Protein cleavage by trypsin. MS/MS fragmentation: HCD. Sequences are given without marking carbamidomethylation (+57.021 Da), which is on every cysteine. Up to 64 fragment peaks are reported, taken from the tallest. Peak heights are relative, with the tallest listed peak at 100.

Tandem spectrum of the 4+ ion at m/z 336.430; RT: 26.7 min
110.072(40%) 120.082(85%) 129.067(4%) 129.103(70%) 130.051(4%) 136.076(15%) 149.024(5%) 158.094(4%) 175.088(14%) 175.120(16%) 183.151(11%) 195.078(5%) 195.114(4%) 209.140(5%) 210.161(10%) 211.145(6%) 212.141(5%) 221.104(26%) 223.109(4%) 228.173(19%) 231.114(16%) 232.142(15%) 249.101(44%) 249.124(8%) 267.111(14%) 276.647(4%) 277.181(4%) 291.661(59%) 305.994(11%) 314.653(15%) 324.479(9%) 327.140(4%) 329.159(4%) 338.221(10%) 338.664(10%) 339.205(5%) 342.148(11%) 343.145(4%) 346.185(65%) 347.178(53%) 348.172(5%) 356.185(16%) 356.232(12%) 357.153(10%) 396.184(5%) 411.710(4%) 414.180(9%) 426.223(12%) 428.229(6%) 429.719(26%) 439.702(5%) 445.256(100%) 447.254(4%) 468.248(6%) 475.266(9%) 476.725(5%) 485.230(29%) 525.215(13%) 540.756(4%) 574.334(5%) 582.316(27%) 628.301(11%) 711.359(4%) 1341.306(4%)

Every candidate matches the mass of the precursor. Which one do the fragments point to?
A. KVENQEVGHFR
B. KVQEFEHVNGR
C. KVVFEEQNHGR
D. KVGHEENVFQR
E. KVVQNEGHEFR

Answer: B

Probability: 0.99
Assignments: 175.120 y1, 232.142 y2, 346.185 y3, 445.256 y4, 582.316 y5, 291.661 y5++, 711.359 y6, 356.185 y6++, 429.719 y7++, 228.173 b2, 356.232 b3, 158.094 y1-NH3, 329.159 y3-NH3, 428.229 y4-NH3, 347.178 y6-H2O++, 485.230 y8-H2O++, 210.161 b2-H2O, 211.145 b2-NH3, 338.221 b3-H2O, 339.205 b3-NH3, 468.248 b4-NH3, 249.101 int EH-H2O, 267.111 int EH, 414.180 int FEH, 110.072 immonium H, 120.082 immonium F